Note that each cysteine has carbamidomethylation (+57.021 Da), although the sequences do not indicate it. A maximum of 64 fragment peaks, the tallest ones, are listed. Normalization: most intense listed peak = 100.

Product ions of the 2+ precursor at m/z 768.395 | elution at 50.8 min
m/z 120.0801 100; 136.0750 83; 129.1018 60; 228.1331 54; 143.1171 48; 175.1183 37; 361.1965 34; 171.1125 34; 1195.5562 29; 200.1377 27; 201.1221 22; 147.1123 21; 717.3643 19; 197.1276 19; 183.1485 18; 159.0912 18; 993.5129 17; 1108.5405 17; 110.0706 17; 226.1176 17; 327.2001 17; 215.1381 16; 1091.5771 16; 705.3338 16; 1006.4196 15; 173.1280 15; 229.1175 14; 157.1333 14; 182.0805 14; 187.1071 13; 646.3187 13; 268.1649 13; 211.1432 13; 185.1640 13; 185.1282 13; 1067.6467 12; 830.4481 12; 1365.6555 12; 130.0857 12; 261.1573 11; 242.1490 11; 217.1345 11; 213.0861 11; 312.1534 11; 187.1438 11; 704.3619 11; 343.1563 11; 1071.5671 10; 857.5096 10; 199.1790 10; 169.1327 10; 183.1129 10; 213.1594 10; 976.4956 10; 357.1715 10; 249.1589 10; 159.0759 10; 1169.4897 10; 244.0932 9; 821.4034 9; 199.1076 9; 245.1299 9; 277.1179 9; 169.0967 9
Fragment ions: 175.1183 (y1+ +R), 361.1965 (y2+ +W), 646.3187 (y5+ +LGD), 717.3643 (y6+ +A), 830.4481 (y7+ +I), 993.5129 (y8+ +Y), 1108.5405 (y9+ +D), 1195.5562 (y10+ +S), 1365.6555 (y12+ +GL), 171.1125 (b2+ +AV), 228.1331 (b3+ +G), 976.4956 (y8-NH3+), 143.1171 (a2+), 200.1377 (a3+), 242.1490 (int. ALG), 136.0750 (Imm-Y), 159.0912 (Imm-W)
Call: AVGLSDYIALGDWR
Estimated confidence: 99%
Molecular formula: C70H106N18O21
Explained intensity: 40%
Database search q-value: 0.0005
Termini: one end was not made by the enzyme
Order not fixed by the main ion series: A1-V2, L10-D12

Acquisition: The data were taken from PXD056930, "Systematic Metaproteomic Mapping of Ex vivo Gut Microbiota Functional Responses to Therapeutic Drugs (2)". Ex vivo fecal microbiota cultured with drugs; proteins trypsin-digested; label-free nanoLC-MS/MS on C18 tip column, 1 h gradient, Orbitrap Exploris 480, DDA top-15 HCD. Conditions of this sample: organism: human gut metagenome; material: feces (ex vivo cultured gut microbiota). Proteins were proteolysed with trypsin. The spectra come from Orbitrap Exploris 480, and fragmentation was by HCD.